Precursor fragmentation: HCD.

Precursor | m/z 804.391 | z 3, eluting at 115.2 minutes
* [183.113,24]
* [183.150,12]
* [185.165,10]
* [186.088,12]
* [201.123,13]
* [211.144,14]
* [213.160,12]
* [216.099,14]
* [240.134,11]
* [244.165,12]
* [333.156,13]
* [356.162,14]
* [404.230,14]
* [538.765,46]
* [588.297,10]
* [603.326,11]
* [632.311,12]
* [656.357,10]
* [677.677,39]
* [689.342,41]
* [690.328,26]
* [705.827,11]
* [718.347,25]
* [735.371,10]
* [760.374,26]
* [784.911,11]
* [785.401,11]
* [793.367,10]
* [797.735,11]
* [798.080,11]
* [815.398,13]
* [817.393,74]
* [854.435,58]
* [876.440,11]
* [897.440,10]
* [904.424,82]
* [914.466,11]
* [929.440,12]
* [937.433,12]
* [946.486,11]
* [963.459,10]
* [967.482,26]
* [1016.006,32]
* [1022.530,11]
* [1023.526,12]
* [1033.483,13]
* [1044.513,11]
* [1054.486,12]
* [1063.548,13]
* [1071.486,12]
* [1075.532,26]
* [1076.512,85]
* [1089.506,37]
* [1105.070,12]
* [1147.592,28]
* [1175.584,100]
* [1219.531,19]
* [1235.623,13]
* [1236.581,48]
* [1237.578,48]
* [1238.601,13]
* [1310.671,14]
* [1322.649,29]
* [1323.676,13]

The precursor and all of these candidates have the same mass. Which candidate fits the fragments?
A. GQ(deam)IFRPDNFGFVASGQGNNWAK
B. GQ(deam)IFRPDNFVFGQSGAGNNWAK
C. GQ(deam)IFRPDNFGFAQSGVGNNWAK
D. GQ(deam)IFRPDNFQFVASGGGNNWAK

Candidate B. Matched b and y ions stand at 10 for A, 17 for B, 8 for C and 8 for D.

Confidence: confident, 98%
Annotated peaks: internal GQ at 186.088, y2-NH3 at 201.123, internal QS at 216.099, internal FGQ at 333.156, y3 at 404.230, b9^2+ at 538.765, b10^2+ at 588.297, b5 at 603.326, y5 at 632.311, y6 at 689.342, b12^2+ at 690.328, y7 at 760.374, b7 at 815.398, y8 at 817.393, y9 at 904.424, b8 at 929.440, y11-H2O at 1071.486, b9 at 1076.512, y11 at 1089.506, a10 at 1147.592, b10 at 1175.584, y12-NH3 at 1219.531, y12 at 1236.581, y12 isotope at 1237.578, b11 at 1322.649